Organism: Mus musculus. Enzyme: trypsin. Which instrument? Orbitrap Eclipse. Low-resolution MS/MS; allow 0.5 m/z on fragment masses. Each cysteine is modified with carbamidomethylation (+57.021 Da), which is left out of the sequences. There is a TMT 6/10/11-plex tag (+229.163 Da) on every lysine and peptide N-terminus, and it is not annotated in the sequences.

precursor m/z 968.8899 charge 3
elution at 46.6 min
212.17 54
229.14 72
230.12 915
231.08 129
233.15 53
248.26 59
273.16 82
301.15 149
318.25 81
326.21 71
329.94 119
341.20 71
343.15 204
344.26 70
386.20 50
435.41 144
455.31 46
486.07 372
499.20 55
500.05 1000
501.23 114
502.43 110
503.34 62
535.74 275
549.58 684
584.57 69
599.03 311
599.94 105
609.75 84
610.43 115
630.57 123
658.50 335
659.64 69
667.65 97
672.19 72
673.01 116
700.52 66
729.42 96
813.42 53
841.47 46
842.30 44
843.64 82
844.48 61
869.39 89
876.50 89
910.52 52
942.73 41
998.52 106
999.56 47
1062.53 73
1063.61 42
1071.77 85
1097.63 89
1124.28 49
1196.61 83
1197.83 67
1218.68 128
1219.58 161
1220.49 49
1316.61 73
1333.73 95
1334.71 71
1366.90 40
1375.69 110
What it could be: {"AKPNEVVFLDDFGSNLKPAR": 0.99}
Calculated monoisotopic mass: 2903.6478 Da
Share of listed intensity explained: 51%
Cleavages seen: 13 of 19
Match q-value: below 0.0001
Protein match: Bifunctional epoxide hydrolase 2 (Ephx2, P34914)
Position in protein: 175-194
Taxon: Mus musculus
Neutral mass: 2903.648 Da
Assignments: [(343.15, "y_3"), (700.52, "y_4"), (813.42, "y_5"), (1071.77, "y_8"), (1218.68, "y_9"), (609.75, "y_9^2"), (1333.73, "y_10"), (667.65, "y_10^2"), (1124.28, "y_18^2"), (301.15, "b_1"), (658.50, "b_2"), (329.94, "b_2^2"), (435.41, "b_4^2"), (998.52, "b_5"), (500.05, "b_5^2"), (1097.63, "b_6"), (549.58, "b_6^2"), (1196.61, "b_7"), (599.03, "b_7^2"), (729.42, "b_9^2"), (229.14, "y_2-NH3"), (326.21, "y_3-NH3"), (910.52, "y_6-NH3"), (273.16, "a_1"), (659.64, "b_2 13C"), (999.56, "b_5 13C"), (1334.71, "y_10 13C")]